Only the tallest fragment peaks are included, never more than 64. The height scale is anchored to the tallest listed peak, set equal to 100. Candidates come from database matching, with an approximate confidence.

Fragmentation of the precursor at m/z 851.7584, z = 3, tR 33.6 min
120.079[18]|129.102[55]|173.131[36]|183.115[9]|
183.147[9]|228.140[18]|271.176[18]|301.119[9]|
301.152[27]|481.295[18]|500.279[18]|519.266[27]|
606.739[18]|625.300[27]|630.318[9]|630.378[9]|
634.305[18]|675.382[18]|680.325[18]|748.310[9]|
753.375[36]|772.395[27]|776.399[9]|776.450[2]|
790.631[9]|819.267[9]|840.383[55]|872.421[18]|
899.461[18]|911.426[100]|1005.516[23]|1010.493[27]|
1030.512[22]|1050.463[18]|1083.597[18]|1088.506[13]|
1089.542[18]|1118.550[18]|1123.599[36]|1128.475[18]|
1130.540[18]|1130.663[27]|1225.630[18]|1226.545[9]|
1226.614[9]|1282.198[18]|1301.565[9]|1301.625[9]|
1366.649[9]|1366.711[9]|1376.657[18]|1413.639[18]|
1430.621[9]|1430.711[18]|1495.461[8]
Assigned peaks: y5 (625.300), y8 (840.383), y9 (911.426), y10 (1010.493), y14 (1366.649), y25++ (1226.614), b3 (301.152), b15 (1430.711), y16-NH3++ (753.375), y23-NH3++ (1118.550), b9-H2O (899.461), b15-NH3 (1413.639), immonium F (120.079)
Ranking: {"TAQPITSFANGVGDALVASGAESAYR": 0.90}
PTMs: none
Chemical formula: C110H173N31O39
Calculated mass: 2552.2507 Da
Precursor mass error: +1.0 ppm
Intensity explained: 35%
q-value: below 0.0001
Observed mass: 2552.253 Da

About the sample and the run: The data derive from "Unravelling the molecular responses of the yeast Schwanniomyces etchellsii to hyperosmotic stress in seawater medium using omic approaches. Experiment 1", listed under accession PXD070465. The sample: organism: Schwanniomyces etchellsii; strain: CECT 11406; material: yeast cells. Enzyme: trypsin. Acquired on TripleTOF 6600+.